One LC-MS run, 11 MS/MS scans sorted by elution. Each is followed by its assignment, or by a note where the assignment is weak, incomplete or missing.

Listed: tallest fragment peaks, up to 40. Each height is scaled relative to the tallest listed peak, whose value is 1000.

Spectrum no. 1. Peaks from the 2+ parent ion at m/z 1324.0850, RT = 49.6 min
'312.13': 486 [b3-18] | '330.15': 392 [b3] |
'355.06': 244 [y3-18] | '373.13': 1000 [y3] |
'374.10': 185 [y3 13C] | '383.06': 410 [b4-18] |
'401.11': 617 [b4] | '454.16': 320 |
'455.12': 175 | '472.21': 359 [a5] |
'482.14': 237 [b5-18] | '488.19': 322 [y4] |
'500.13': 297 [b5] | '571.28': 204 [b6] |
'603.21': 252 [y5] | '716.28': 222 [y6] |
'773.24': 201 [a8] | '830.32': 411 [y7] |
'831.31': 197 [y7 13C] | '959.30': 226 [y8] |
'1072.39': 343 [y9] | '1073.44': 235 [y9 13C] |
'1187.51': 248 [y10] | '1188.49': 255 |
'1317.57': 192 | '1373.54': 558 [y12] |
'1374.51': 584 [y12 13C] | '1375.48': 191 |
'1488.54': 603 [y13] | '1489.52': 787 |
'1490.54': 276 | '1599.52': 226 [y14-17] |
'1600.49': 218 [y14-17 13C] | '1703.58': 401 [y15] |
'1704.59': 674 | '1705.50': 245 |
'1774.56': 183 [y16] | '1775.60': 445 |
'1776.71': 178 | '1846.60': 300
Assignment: EEAAVATEAASQN[Deamidated]GEDLENLDDPEK picked at isotope +1, 85% or EEAAVATEAASQNGEDLEN[Deamidated]LDDPEK picked at isotope +1, 5%
Elemental formula: C107H168N28O50 | Theoretical neutral mass: 2645.1464 Da | Neutral mass: 2646.155 Da (M+1 peak) | Order taken from the database: E1-A3, T7-A9, S11-Q12, G14-E15, P23-K25

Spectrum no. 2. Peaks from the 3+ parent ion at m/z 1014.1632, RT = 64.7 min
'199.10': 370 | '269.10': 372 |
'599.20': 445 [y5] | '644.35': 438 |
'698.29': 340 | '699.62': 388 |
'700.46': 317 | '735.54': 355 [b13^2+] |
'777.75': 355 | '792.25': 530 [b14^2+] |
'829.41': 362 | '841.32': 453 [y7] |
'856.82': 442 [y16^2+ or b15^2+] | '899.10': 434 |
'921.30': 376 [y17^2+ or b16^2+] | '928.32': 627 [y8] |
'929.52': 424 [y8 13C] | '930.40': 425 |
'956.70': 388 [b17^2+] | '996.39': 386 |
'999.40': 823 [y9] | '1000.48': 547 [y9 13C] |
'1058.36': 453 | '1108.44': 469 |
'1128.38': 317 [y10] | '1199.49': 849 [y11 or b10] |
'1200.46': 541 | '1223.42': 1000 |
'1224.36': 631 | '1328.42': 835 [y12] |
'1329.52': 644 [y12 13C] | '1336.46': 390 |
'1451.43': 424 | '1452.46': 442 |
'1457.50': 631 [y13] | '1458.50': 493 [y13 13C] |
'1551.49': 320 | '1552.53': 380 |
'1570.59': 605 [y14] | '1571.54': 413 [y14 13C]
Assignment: KQVEQEKSELQAALEEAEASLEHEEGK picked at isotope +1, 55% or KQ[Deamidated]VEQEKSELQAALEEAEASLEHEEGK, 10% or KQVEQ[Deamidated]EKSELQAALEEAEASLEHEEGK, 10% or KQVEQEKSELQ[Deamidated]AALEEAEASLEHEEGK, 10%
Neutral mass: 3039.468 Da (M+1 peak)

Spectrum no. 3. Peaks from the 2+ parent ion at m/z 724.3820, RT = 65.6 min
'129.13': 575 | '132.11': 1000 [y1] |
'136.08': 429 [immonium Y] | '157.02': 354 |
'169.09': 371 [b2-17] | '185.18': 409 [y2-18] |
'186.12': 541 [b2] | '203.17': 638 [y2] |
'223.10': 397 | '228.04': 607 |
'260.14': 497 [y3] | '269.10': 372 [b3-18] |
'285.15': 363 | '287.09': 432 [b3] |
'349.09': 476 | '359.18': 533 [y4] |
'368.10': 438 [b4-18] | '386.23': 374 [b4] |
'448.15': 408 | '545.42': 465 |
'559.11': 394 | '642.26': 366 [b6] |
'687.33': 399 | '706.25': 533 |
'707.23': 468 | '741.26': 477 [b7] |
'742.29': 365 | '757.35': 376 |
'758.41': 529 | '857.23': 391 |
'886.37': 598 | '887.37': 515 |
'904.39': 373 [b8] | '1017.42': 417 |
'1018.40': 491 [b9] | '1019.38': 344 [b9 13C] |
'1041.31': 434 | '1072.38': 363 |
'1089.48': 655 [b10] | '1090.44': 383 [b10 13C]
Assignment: GQTVQQVYNAVGAL, 99%
Elemental formula: C63H102N18O21 | Theoretical neutral mass: 1446.7467 Da | Neutral mass: 1446.749 Da | Order taken from the database: G1-Q2

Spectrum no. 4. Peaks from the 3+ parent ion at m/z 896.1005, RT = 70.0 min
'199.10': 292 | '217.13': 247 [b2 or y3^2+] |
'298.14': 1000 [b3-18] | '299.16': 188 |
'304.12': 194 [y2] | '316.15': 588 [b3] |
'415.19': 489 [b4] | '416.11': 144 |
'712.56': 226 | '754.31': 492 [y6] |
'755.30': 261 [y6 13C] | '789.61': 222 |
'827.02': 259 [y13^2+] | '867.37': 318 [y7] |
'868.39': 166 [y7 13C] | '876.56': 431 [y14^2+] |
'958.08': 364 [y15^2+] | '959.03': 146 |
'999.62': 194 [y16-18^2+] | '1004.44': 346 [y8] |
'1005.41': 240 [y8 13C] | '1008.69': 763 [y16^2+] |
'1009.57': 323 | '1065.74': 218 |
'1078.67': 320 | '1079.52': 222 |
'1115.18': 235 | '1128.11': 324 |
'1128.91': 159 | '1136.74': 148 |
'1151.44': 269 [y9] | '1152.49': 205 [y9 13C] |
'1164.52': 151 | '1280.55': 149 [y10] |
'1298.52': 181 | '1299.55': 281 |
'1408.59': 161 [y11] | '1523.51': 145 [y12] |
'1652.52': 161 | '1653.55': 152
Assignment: DTVVVRTYVEDQEFHISSFEER picked at isotope +1, 99%
Elemental formula: C118H177N31O41 | Theoretical neutral mass: 2684.2718 Da | Neutral mass: 2685.280 Da (M+1 peak) | Order taken from the database: D1-V3, V5-R6, S17-E20, E21-R22

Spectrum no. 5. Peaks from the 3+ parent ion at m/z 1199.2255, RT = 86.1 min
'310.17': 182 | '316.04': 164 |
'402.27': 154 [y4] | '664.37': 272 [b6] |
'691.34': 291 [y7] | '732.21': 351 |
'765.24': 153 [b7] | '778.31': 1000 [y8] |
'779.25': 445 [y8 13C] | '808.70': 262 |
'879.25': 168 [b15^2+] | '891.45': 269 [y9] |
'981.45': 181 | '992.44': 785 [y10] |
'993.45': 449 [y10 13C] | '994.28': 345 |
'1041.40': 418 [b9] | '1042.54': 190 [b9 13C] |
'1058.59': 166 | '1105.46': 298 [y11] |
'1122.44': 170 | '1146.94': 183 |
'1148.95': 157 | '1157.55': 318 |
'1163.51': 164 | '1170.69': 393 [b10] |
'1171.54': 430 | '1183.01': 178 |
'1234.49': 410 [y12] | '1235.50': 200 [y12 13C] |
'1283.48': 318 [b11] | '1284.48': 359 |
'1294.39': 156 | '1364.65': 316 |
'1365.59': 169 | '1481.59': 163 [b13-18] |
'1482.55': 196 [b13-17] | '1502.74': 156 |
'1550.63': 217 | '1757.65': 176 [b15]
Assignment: GLIDHQTYLELSEQ[Deamidated]EC[Carbamidomethyl]EWEEITISSSDGVVK, 40% or GLIDHQTYLELSEQEC[Carbamidomethyl]EWEEITISSSDGVVK picked at isotope +1, 15%
A deamidated peptide is hard to tell from a heavier isotope of the unmodified one.
Neutral mass: 3594.655 Da

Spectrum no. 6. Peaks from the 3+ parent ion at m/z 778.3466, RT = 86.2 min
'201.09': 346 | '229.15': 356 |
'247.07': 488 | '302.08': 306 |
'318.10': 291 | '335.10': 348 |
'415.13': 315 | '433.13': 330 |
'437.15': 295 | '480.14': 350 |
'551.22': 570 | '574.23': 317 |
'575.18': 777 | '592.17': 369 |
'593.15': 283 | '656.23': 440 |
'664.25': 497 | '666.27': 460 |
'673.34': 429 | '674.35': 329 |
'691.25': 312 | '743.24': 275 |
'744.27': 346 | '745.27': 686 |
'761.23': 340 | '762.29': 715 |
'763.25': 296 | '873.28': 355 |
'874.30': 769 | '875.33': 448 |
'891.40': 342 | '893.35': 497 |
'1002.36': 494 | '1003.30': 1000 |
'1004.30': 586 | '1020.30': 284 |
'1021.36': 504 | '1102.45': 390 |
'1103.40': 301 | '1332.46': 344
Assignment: not identified
Neutral mass: 2332.018 Da

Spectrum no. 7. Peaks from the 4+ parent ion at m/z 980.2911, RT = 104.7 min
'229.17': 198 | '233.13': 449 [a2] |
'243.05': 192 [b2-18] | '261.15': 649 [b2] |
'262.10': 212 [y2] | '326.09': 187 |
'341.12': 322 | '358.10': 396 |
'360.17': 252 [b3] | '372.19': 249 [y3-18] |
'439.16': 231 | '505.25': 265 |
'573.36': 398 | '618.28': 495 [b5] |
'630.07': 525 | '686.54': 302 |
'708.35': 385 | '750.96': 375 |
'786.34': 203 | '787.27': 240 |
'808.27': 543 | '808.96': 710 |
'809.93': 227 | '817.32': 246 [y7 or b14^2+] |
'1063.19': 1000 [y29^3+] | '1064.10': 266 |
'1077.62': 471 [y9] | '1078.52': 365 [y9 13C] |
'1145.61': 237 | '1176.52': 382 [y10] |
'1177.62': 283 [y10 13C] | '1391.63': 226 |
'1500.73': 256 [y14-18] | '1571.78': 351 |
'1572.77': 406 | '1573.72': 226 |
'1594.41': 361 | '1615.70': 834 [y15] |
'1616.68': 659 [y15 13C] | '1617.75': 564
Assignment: LFVEEIPVEIIRPPQDILEAPGADVVFLAELNKDK picked at isotope +1, 35%
Neutral mass: 3917.135 Da (M+1 peak)

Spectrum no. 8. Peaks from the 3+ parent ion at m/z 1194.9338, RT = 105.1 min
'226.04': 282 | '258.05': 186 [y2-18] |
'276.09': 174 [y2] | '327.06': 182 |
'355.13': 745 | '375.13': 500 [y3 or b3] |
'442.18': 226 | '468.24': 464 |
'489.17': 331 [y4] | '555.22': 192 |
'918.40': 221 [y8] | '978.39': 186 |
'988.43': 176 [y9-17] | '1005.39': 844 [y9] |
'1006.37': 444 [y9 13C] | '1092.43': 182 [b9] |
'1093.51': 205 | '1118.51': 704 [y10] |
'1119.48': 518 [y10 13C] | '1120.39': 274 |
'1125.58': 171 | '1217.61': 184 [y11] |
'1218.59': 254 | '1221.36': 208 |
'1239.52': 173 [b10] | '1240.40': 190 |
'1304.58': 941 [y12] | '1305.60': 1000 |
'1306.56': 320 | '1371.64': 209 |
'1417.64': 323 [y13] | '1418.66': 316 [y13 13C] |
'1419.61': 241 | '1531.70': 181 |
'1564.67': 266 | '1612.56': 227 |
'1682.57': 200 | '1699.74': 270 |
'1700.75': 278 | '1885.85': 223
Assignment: FVQICKEEDFMQLSPQELISVISNDSLNVEK, 90%
Elemental formula: C157H252N38O53S2 | Theoretical neutral mass: 3581.7633 Da | Neutral mass: 3581.780 Da | Order taken from the database: F1-D9, M11-L18, N24-L27, N28-V29, E30-K31

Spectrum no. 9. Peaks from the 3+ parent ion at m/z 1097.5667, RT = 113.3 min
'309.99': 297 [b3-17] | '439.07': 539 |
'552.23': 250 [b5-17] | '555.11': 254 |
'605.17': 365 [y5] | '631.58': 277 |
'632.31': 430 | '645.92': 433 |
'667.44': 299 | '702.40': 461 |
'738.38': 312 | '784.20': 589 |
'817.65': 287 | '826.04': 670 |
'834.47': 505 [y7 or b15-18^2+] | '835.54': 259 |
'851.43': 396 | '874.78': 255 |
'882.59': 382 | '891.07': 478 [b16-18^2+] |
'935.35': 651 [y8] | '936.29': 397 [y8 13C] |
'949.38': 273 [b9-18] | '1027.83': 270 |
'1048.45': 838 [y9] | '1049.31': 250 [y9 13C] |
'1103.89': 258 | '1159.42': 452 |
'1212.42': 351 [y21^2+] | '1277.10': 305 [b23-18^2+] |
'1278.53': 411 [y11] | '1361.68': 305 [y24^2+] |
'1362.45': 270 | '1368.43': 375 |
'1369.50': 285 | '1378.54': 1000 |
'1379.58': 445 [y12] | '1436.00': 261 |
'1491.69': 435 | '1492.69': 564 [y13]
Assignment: QPTELDALVFGHLYTILTTQ[Deamidated]LTNDELSEK, 40% or QPTELDALVFGHLYTILTTQLTN[Deamidated]DELSEK, 20% or QPTELDALVFGHLYTILTTQLTNDELSEK picked at isotope +1, 20%
Neutral mass: 3289.678 Da

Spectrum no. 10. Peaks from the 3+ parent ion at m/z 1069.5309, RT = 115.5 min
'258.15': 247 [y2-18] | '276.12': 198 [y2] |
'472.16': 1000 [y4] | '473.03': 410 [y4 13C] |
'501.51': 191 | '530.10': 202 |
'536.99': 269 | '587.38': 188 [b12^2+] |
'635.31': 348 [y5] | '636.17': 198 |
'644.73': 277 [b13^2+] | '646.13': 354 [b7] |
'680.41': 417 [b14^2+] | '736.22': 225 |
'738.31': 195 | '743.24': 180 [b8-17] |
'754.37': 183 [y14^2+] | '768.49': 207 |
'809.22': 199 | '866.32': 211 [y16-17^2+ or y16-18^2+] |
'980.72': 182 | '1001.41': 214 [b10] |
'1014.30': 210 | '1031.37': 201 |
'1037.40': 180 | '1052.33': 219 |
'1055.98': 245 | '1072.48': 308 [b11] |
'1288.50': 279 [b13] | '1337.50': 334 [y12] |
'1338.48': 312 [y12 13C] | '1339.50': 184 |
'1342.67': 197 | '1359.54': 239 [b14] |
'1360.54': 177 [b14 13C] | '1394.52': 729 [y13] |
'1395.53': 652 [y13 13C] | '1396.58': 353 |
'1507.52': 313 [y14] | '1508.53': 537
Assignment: AFAGDIANQLATDAVQILGGNGFN[Ammonia-loss]TEYPVEK, 20% or AFAGDIANQLATDAVQILGGN[Ammonia-loss]GFNTEYPVEK, 20%
The fragments leave the site open.
Neutral mass: 3205.571 Da

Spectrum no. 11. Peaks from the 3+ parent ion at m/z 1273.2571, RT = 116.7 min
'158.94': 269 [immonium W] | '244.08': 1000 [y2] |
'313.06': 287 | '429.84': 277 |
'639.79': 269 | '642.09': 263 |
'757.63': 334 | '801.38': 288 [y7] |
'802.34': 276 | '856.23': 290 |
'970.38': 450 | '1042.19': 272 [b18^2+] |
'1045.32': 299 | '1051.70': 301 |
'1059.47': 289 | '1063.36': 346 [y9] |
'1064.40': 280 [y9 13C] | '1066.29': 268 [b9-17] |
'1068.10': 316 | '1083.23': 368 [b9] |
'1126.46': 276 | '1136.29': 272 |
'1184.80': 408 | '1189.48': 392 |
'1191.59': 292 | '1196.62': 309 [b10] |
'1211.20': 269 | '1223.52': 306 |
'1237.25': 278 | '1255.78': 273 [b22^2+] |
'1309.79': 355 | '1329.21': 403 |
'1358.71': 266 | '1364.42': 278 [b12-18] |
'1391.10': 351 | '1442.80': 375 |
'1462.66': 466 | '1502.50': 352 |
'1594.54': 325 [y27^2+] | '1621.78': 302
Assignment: DANEAQQYYLDADEAEAWIGEQELYVISDEIPK picked at isotope +2, 70%
Neutral mass: 3816.749 Da (M+2 peak)

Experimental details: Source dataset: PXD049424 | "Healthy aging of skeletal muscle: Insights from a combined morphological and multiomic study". Source species: Homo sapiens. Recorded for this sample: material: skeletal muscle biopsy; clinical group: healthy (no neuromuscular disorder); extract: whole tissue protein lysate, tryptic digest. Digest: trypsin. Fragmentation by HCD; spectra measured on Orbitrap Fusion Lumos. Fragments were measured at unit resolution, so match them within 0.5 m/z.